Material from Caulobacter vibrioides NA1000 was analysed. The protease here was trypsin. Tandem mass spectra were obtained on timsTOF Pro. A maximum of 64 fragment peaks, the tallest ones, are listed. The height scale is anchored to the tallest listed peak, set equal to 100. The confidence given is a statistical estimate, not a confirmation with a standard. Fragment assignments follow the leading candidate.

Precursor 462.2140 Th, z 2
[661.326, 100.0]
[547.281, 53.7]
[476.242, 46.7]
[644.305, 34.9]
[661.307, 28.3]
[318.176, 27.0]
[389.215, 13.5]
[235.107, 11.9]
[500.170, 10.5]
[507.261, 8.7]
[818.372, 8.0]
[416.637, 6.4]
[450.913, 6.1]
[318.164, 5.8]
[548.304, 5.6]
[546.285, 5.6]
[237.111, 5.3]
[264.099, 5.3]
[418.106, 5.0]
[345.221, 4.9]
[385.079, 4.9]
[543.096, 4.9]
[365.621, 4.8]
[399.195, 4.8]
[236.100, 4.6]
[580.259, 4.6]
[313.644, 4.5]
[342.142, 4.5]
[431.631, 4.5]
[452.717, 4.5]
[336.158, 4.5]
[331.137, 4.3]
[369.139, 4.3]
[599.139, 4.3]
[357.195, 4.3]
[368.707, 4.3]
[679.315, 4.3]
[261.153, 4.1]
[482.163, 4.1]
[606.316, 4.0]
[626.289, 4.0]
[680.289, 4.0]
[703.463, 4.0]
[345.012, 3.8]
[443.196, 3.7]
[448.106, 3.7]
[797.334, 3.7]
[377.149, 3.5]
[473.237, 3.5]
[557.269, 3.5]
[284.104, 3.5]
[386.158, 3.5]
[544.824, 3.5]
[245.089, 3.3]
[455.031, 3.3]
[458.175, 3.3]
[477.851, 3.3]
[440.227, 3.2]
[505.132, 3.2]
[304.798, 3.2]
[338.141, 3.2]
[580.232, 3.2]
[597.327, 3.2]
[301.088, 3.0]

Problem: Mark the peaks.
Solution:
* 661.33 = y8
* 547.28 = y7
* 476.24 = y6
* 644.31 = y8-NH3
* 318.18 = y4
* 389.22 = y5
* 235.11 = a2
* 261.15 = y3
* 377.15 = b3
* 245.09 = b2-H2O

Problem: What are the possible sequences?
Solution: DFNASAGGGK, secure, 99%